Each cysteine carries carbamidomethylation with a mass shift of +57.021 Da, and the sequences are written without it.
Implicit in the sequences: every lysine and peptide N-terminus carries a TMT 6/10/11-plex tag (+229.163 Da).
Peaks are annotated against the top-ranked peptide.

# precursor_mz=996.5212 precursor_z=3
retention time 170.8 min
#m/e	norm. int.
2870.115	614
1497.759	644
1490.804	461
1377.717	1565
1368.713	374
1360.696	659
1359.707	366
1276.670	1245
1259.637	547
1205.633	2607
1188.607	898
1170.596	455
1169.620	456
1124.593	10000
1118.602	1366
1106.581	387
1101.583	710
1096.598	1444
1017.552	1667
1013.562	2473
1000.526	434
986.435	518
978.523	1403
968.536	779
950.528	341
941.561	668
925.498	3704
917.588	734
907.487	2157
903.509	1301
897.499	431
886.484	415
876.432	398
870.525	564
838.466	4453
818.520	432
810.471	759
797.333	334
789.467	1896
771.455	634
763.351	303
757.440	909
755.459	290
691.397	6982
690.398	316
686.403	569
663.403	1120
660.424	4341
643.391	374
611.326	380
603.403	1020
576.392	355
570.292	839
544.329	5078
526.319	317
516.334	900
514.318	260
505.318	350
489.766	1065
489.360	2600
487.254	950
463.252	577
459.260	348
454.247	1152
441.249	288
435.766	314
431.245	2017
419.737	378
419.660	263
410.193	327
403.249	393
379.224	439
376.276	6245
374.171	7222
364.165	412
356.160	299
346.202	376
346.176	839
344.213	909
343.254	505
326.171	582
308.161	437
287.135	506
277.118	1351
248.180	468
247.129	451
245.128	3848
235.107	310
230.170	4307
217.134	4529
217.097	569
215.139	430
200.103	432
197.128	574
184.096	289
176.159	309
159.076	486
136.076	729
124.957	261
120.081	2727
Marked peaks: 376.276 is y1 +K | 489.360 is y2 +L | 603.403 is y3 +N | 660.424 is y4 +G | 789.467 is y5 +E | 903.509 is y6 +N | 1017.552 is y7 +N | 1118.602 is y8 +T | 1205.633 is y9 +S | 1276.670 is y10 +A | 1377.717 is y11 +T | 1490.804 is y12 +I | 344.213 is b1 +N | 431.245 is b2 +S | 544.329 is b3 +L | 691.397 is b4 +F | 838.466 is b5 +F | 925.498 is b6 +S | 1124.593 is b8 +AQ | 1368.713 is b10 +PF | 1497.759 is b11 +E | 643.391 is y4-NH3 | 771.455 is y5-H2O | 886.484 is y6-NH3 | 1000.526 is y7-NH3 | 1101.583 is y8-NH3 | 1188.607 is y9-NH3 | 1259.637 is y10-NH3 | 1359.707 is y11-H2O | 1360.696 is y11-NH3 | 526.319 is b3-H2O | 907.487 is b6-H2O | 978.523 is b7-H2O | 1106.581 is b8-H2O | 403.249 is a2 | 516.334 is a3 | 663.403 is a4 | 810.471 is a5 | 897.499 is a6 | 1096.598 is a8 | 159.076 is int. SA | 197.128 is int. IT-H2O | 200.103 is int. AQ | 215.139 is int. IT | 217.097 is int. FS-H2O | 217.134 is int. PF-CO | 235.107 is int. FS | 245.128 is int. PF | 277.118 is int. FE | 287.135 is int. SAQ | 356.160 is int. PFE-H2O | 374.171 is int. PFE | 487.254 is int. PFEI | 120.081 is Imm-F | 230.170 is cleaved tag
Ranking:
1. NSLFFSAQPFEITASTNNEGNLK (confident)
Modifications: only the fixed ones | Elemental formula: C128[13C]8H209N31[15N]2O42 | Calculated monoisotopic mass: 2986.5442 Da | Mass error: -0.8 ppm | Intensity explained: 81% | Bonds covered: 20 of 22

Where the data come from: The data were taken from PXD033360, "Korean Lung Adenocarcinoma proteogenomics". Material from Homo sapiens was analysed. Digested with trypsin. Tandem mass spectra were obtained on Q Exactive by means of HCD fragmentation.